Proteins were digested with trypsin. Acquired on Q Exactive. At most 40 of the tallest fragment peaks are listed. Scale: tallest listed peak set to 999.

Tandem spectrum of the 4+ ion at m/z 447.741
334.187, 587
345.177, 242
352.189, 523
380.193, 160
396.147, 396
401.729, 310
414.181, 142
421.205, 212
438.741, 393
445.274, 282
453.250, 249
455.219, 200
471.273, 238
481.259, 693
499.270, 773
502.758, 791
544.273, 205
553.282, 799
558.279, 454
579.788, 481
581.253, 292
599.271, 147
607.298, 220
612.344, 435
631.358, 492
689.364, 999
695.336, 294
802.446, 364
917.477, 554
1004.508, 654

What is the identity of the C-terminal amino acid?
Lysine (K).

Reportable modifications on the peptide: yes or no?
None.

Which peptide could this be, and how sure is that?
IHTFIATSDIHLEYK
How sure: firm
Other contenders: none found

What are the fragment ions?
[(334.187, "b3-H2O"), (380.193, "int HLE"), (401.729, "y6^2"), (421.205, "y3-H2O"), (471.273, "a4"), (481.259, "b4-H2O"), (499.270, "b4"), (502.758, "y8^2"), (544.273, "y9-H2O^2"), (553.282, "y9^2"), (689.364, "y5"), (802.446, "y6"), (917.477, "y7"), (1004.508, "y8")]